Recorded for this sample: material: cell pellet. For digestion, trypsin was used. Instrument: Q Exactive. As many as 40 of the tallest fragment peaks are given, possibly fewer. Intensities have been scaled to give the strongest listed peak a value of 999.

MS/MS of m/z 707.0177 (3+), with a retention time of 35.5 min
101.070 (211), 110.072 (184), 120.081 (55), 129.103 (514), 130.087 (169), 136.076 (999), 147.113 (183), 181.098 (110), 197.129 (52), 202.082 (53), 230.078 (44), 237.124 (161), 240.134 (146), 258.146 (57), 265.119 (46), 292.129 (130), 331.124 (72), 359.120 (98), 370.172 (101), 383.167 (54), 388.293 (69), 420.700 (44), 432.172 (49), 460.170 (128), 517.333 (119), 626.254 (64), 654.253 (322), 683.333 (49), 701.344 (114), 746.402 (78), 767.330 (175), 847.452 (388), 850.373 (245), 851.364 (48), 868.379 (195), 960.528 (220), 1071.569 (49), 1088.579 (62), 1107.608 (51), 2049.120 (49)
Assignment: GSEHNEITYQITNDEKIK (0.99)
Mods: none; Mass error: +3.9 ppm; Share of listed intensity explained: 90%; Backbone bonds with an ion: 10 of 17
Identified fragments:
101.070 211 imm. Q
110.072 184 imm. H
120.081 55 ?
129.103 514 y1-H2O
130.087 169 y1-NH3
136.076 999 imm. Y
147.113 183 y1
181.098 110 ?
197.129 52 ?
202.082 53 internal-ND-CO
230.078 44 internal-ND
237.124 161 internal-TY-CO
240.134 146 internal-EK-H2O
258.146 57 internal-EK
265.119 46 internal-TY
292.129 130 internal-YQ
331.124 72 internal-TND
359.120 98 internal-NDE
370.172 101 ?
383.167 54 ?
388.293 69 y3
420.700 44 ?
432.172 49 ?
460.170 128 internal-TNDE
517.333 119 y4
626.254 64 a6
654.253 322 b6
683.333 49 ?
701.344 114 parent-NH3+++
746.402 78 y6
767.330 175 b7
847.452 388 y7
850.373 245 b8-H2O
851.364 48 b8-NH3
868.379 195 b8
960.528 220 y8
1071.569 49 y9-NH3
1088.579 62 y9
1107.608 51 ?
2049.120 49 ?